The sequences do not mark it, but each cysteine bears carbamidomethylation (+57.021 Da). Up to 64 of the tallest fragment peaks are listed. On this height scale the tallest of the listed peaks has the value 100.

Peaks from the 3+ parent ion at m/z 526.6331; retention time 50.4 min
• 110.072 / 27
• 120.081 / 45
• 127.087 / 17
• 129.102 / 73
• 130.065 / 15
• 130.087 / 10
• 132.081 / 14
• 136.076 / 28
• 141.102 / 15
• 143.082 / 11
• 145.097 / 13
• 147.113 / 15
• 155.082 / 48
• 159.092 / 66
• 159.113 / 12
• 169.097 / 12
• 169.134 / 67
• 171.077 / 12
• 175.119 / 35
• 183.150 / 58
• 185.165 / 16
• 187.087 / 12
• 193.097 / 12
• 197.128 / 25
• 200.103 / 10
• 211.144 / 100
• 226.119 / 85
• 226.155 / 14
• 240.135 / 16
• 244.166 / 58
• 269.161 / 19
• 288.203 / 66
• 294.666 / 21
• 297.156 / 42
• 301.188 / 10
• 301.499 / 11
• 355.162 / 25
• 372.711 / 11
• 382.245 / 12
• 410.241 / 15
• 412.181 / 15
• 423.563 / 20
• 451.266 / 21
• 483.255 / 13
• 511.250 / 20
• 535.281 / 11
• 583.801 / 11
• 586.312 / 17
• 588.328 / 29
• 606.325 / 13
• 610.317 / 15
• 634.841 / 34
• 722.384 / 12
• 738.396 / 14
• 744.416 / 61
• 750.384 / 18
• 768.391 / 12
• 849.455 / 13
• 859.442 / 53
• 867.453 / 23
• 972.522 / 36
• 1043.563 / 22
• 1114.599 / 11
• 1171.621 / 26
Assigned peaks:
175.119	y(1) +R
288.203	y(2) +L
451.266	y(3) +Y
588.328	y(4) +H
294.666	y(4)++
744.416	y(6) +GV
372.711	y(6)++
859.442	y(7) +D
972.522	y(8) +L
1043.563	y(9) +A
1114.599	y(10) +A
1171.621	y(11) +G
586.312	y(11)++
634.841	y(12)++ +P
423.563	y(12)+++
211.144	b(2) +LP
183.150	a(2)
200.103	int. GAA
226.119	int. PGA
297.156	int. PGAA
410.241	int. PGAAL
110.072	H immonium
136.076	Y immonium
Potential peptides:
1) LPVPGAALDGVHYLR | confident
Modified residues: none
Calculated mass: 1576.8726 Da
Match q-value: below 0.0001
Neutral mass: 1576.877 Da
Residues whose order the peaks leave open: L1-P2, G10-V11

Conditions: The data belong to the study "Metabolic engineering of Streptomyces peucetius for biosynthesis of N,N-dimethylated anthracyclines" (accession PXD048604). The specimen is from Streptomyces peucetius subsp. caesius. The proteins were cleaved with trypsin. Peptides were fragmented with HCD and the spectra were recorded on Q Exactive HF.